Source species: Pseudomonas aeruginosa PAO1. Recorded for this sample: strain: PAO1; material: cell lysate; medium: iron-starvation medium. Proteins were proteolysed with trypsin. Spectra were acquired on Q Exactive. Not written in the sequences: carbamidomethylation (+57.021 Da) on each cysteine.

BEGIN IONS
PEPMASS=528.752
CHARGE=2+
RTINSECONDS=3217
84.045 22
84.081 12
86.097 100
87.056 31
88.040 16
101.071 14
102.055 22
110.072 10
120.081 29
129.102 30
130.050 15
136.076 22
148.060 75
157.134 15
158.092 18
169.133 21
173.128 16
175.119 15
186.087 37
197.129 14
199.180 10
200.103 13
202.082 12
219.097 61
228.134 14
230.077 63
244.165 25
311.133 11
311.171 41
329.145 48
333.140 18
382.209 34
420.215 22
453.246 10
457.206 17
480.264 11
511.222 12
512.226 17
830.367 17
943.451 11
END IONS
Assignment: NDVQAPVNAE, probability 99%
Modified residues: none
Calculated mass: 1055.4884 Da
Share of listed intensity explained: 50%
Cleavages seen: 6 of 9
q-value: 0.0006
Protein's organism: Pseudomonas aeruginosa
Order not fixed by the main ion series: N1-D2, A5-V7
Annotation: [(148.060, "y1"), (230.077, "b2"), (219.097, "y2"), (329.145, "b3"), (311.171, "internal PVN"), (382.209, "internal APVN"), (87.056, "a1"), (84.045, "immonium E-H2O"), (102.055, "immonium E"), (333.140, "y3"), (457.206, "b4"), (88.040, "immonium D"), (130.050, "y1-H2O"), (101.071, "immonium Q"), (202.082, "a2"), (311.133, "b3-H2O")]